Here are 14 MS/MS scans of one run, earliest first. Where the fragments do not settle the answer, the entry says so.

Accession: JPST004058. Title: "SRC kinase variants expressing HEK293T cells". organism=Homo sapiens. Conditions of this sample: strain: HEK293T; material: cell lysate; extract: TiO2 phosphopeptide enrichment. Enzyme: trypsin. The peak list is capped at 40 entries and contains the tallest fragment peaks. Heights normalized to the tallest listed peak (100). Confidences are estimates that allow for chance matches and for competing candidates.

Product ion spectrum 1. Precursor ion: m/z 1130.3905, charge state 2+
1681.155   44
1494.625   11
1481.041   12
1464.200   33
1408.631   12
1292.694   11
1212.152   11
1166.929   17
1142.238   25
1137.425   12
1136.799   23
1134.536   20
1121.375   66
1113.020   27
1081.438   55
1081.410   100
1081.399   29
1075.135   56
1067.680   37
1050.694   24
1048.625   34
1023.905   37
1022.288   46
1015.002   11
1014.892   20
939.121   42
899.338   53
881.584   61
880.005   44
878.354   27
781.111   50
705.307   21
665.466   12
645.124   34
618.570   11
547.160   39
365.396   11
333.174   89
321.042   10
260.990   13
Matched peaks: 333.17 [y3], 705.31 [y6], 1081.40 [p-H3PO4++], 1121.38 [p-H2O++]
Putative peptide: TGVTS(+79.97)TSDS(+79.97)EEEGDDQEGEK
Est. probability: 5%
Competing matches: T(+79.97)GVTSTSDS(+79.97)EEEGDDQEGEK (5%); TGVTS(+79.97)TS(+79.97)DSEEEGDDQEGEK (5%); TGVT(+79.97)STS(+79.97)DSEEEGDDQEGEK (5%)

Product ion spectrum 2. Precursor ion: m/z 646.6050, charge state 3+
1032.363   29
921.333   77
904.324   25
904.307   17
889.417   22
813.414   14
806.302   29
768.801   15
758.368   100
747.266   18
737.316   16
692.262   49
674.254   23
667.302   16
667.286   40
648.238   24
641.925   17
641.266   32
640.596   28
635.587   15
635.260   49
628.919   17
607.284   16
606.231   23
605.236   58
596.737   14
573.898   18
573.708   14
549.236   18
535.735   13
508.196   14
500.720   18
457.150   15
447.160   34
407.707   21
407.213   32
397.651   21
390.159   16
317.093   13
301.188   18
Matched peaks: 447.16 [y3], 605.24 [y5], 692.26 [y6], 806.30 [y7], 921.33 [y8], 648.24 [y11++], 758.37 [b8], 889.42 [b9], 667.29 [b13++], 674.25 [y6-H2O], 904.31 [y8-NH3], 1032.36 [y9-NH3], 500.72 [b10-NH3++], 737.32 [b15-H2O++], 640.60 [p-H2O+++]
Putative peptide: KTGVAGEDMQDNSGTY(+79.97)GK
Est. probability: 90%
PTMs: phosphorylation on Y16
Explained intensity: 54%
Bond coverage: 8 of 17
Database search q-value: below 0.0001
Source protein: Protein kinase C delta type (PRKCD, Q05655)
Taxon: Homo sapiens
Order taken from the database: K1-E7, G14-T15, Y16-K18

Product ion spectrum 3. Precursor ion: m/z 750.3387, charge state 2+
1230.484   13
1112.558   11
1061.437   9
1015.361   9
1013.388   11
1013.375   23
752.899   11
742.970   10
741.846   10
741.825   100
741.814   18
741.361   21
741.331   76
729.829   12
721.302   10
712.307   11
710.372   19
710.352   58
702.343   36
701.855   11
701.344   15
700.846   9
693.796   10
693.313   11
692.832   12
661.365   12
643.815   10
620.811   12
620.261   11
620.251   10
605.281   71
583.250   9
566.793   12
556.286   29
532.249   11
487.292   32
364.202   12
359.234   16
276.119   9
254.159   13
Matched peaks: 359.23 [y3], 487.29 [y4], 1061.44 [y8], 254.16 [b2], 1013.38 [b8], 364.20 [b3-H2O], 701.34 [p-H3PO4++], 741.33 [p-H2O++], 741.83 [p-NH3++]
Putative peptide: RPQGESY(+79.97)DQAIR
Est. probability: 55%
Competing matches: RPQGES(+79.97)YDQAIR (30%)
Source protein: Transcription elongation factor SPT6 (SUPT6H, Q7KZ85)
Taxon: Homo sapiens

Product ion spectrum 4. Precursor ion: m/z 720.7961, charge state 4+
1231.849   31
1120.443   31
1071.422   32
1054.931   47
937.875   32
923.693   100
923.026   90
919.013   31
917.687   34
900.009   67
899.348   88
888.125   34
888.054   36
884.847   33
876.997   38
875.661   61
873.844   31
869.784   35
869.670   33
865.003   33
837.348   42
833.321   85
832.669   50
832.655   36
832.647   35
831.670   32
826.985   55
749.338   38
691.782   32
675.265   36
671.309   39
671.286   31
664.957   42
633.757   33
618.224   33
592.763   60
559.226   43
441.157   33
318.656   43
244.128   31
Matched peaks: 832.66 [y21+++], 875.66 [y22+++], 899.35 [y23+++], 923.03 [y24+++]
Putative peptide: IAAEEEEENDGHY(+79.97)QEEEEGGAHSLK
Est. probability: 45%
Competing matches: IAAEEEEENDGHYQEEEEGGAHS(+79.97)LK (15%)

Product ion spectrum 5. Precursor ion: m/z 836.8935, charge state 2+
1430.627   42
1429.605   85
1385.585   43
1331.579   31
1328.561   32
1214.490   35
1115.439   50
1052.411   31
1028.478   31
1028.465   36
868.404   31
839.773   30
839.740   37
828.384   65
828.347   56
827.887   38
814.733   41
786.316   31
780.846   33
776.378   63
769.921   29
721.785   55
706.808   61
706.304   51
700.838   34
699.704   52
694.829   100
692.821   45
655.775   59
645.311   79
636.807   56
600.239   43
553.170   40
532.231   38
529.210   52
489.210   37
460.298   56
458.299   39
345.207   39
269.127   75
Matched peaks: 345.21 [y3], 458.30 [y4], 1028.47 [y8], 489.21 [b4], 645.31 [b5], 1328.56 [b10], 1429.61 [b11], 655.78 [b10-H2O++], 706.30 [b11-H2O++], 827.89 [p-H2O++], 828.38 [p-NH3++], 532.23 [int. C(+57.02)QSR], 706.81 [b11-H2O++ 13C]
Putative peptide: LC(+57.02)QSRPY(+79.97)ETITPK
Est. probability: 85%
PTMs: carbamidomethylation on C2 and phosphorylation on Y7
Explained intensity: 35%
Bond coverage: 5 of 12
Source protein: Zinc finger protein 318 (ZNF318, Q5VUA4)
Taxon: Homo sapiens
Order taken from the database: L1-S4, P6-T9, P12-K13

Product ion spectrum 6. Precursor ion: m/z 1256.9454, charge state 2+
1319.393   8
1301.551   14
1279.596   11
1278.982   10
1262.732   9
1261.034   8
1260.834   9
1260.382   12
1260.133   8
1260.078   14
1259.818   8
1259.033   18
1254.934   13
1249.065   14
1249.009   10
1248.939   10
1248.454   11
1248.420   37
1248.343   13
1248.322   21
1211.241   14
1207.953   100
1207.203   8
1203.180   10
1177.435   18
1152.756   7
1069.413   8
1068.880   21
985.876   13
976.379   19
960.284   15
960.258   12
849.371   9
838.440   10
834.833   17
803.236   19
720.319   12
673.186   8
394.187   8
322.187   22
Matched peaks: 322.19 [y2], 849.37 [y5], 834.83 [y12++], 1068.88 [y16++], 673.19 [b5], 960.26 [b8], 1319.39 [b11], 976.38 [y15-H2O++], 1207.95 [p-H3PO4++], 1248.42 [p-NH3++]
Putative peptide: FNDS(+79.97)EGDDTEETEDY(+79.97)RQFR
Est. probability: 90%
PTMs: phosphorylation on S4 and phosphorylation on Y15
Explained intensity: 42%
Bond coverage: 7 of 18
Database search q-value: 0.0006
Source protein: Bcl-2-associated transcription factor 1 (BCLAF1, Q9NYF8)
Taxon: Homo sapiens
Order taken from the database: F1-D3, S4-E5, G6-D7, T9-E11, T12-D14, Y15-Q17, F18-R19

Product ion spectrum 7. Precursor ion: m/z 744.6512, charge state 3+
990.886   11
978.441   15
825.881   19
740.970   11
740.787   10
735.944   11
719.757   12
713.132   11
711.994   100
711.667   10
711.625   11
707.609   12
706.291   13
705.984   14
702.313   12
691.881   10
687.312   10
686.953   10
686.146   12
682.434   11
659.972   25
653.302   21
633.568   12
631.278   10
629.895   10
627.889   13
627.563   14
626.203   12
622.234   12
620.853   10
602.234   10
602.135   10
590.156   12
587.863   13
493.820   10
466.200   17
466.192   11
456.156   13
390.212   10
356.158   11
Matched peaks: 825.88 [y14++], 659.97 [y17+++], 711.99 [p-H3PO4+++]
Putative peptide: SS(+79.97)PETPPQESTC(+57.02)VDDIHPR
Est. probability: 25%
Competing matches: SSPET(+79.97)PPQESTC(+57.02)VDDIHPR (20%); S(+79.97)SPETPPQESTC(+57.02)VDDIHPR (15%); RIHMEERPY(+79.97)KC(+57.02)EEC(+57.02)SK (5%)

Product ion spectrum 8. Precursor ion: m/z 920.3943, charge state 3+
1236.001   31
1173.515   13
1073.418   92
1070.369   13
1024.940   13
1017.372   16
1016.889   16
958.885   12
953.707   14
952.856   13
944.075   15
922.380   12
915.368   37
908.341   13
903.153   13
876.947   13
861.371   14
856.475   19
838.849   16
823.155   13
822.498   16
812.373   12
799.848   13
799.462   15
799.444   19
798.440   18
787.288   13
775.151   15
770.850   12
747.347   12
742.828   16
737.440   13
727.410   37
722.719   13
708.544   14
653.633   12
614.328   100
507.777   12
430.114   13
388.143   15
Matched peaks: 614.33 [y5], 727.41 [y6], 1016.89 [b17++], 1073.42 [b18++], 1236.00 [b21++], 770.85 [y13-H2O++], 1173.52 [y20-NH3++], 838.85 [b15-H3PO4++]
Putative peptide: S(+79.97)QTTTERDSDTDVEEEELPVENR
Est. probability: 40%

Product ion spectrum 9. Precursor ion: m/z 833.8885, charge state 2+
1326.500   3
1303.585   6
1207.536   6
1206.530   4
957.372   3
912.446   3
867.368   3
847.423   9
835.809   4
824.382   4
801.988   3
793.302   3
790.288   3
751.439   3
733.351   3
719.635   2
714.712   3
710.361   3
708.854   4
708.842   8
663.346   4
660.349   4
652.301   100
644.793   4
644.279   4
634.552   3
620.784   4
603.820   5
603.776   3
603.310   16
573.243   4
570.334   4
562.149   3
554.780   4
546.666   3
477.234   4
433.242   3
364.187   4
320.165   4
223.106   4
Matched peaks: 1206.53 [y11], 603.78 [y11++], 1303.59 [y12], 652.30 [y12++], 708.84 [y13++], 364.19 [b3], 912.45 [b8], 554.78 [y11-H3PO4++], 603.31 [y12-H3PO4++], 223.11 [a2]
Putative peptide: SYLPPPEQPS(+79.97)SGSLK
Est. probability: 35%
Competing matches: SYLPPPEQPSSGS(+79.97)LK (35%); SYLPPPEQPSS(+79.97)GSLK (20%)
Source protein: RNA-binding protein 26 (RBM26, Q5T8P6)
Taxon: Homo sapiens

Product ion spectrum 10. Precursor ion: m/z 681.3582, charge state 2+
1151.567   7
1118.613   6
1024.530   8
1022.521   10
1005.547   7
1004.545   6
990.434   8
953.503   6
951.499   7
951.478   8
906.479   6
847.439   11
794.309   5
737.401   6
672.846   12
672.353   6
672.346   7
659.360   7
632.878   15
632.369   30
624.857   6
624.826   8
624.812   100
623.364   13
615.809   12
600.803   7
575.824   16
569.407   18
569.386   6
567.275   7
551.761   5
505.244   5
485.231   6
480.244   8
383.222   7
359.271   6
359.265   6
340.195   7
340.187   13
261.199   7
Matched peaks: 359.27 [y3], 569.41 [y5], 951.50 [y8], 1022.52 [y9], 1151.57 [y10], 624.81 [y11++], 340.19 [b3], 847.44 [y7-NH3], 567.28 [y10-H2O++], 575.82 [y11-H3PO4++], 615.81 [y11-H2O++], 480.24 [b5-H2O], 1004.55 [b10-H3PO4], 632.37 [p-H3PO4++], 672.35 [p-H2O++], 672.85 [p-NH3++], 1005.55 [b10-H3PO4 13C]
Putative peptide: LPEASQS(+79.97)PLVLK
Est. probability: 85%
Competing matches: LPEAS(+79.97)QSPLVLK (10%)
PTMs: phosphorylation on S7
Explained intensity: 63%
Bond coverage: 6 of 11
Source protein: Metastasis-associated protein MTA1 (MTA1, Q13330)
Taxon: Homo sapiens
Order taken from the database: S5-S7, P8-L9, V10-K12

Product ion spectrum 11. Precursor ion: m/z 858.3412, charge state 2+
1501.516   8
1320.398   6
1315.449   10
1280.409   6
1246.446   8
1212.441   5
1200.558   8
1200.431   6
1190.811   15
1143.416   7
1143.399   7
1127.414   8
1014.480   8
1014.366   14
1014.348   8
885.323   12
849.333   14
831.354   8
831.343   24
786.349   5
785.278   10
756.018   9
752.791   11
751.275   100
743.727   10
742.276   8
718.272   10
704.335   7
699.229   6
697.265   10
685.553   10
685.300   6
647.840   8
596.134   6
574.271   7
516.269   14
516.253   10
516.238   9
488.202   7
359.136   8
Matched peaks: 885.32 [y6], 1014.37 [y7], 1143.40 [y8], 1200.43 [y9], 1315.45 [y10], 1501.52 [y11], 751.28 [y11++], 516.24 [b4], 831.35 [b7], 742.28 [y11-H2O++], 849.33 [p-H2O++], 359.14 [int. WDG]
Putative peptide: TIWDGEETSY(+79.97)C(+57.02)FK
Est. probability: 98%
PTMs: phosphorylation on Y10 and carbamidomethylation on C11
Explained intensity: 45%
Bond coverage: 6 of 12
Source protein: Homeobox protein SIX1 (SIX1, Q15475)
Taxon: Homo sapiens
Order taken from the database: T1-I2, T8-K13

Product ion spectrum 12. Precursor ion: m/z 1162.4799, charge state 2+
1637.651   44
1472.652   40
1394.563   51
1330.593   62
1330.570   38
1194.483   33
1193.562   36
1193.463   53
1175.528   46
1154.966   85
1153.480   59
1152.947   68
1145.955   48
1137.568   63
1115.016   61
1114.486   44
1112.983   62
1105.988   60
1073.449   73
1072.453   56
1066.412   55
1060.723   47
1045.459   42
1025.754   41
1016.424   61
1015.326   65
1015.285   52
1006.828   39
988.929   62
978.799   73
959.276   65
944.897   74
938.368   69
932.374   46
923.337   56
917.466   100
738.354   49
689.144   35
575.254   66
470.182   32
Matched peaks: 1330.59 [y11], 1472.65 [y13], 1016.42 [y20++], 923.34 [b10], 1193.46 [b13], 1153.48 [p-H2O++]
Putative peptide: YEGSGEDGGAAAQSLYIANHAY(+79.97)
Est. probability: 30%
Competing matches: YEGSGEDGGAAAQS(+79.97)LYIANHAY (25%); YEGSGEDGGAAAQSLY(+79.97)IANHAY (5%)

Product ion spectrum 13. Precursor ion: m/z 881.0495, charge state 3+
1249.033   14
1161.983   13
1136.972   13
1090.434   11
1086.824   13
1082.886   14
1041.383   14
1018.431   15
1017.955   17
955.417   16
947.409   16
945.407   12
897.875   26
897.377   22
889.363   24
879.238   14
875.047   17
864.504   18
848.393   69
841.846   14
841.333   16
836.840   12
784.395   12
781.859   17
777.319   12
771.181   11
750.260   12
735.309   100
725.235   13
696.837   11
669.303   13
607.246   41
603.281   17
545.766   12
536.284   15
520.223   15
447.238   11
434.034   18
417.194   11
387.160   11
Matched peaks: 607.25 [y5], 735.31 [y6], 848.39 [y7], 545.77 [y9++], 603.28 [y10++], 387.16 [b4], 897.38 [b16++], 1017.96 [b18++], 1161.98 [b20++], 945.41 [b17-NH3++], 875.05 [p-H2O+++], 897.88 [b16++ 13C]
Putative peptide: NASNPLAHY(+79.97)DTTADEILQQC(+57.02)DGK
Est. probability: 45%
Competing matches: NASNPLAHYDTT(+79.97)ADEILQQC(+57.02)DGK (15%); NASNPLAHYDT(+79.97)TADEILQQC(+57.02)DGK (15%); NAS(+79.97)NPLAHYDTTADEILQQC(+57.02)DGK (10%)
Source protein: Cystathionine beta-synthase (CBS, P35520)
Taxon: Homo sapiens

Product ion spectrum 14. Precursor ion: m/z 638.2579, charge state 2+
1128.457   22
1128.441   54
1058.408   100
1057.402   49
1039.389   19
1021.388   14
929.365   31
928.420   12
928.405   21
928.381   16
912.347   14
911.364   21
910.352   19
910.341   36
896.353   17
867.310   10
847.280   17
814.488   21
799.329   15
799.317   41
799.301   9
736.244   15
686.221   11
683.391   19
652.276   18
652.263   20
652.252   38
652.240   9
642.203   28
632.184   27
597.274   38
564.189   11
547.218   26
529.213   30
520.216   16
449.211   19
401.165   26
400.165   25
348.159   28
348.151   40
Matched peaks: 652.25 [y4], 799.32 [y5], 400.17 [y5++], 928.38 [y6], 1057.40 [y7], 529.21 [y7++], 1128.44 [y8], 348.16 [b3], 867.31 [b6], 910.35 [y6-H2O], 1039.39 [y7-H2O]
Putative peptide: FAEEFY(+79.97)SFR
Est. probability: 99%
PTMs: phosphorylation on Y6
Explained intensity: 33%
Bond coverage: 6 of 8
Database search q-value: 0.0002
Source protein: Cell division cycle-associated 7-like protein (CDCA7L, Q96GN5)
Taxon: Homo sapiens
Order taken from the database: S7-R9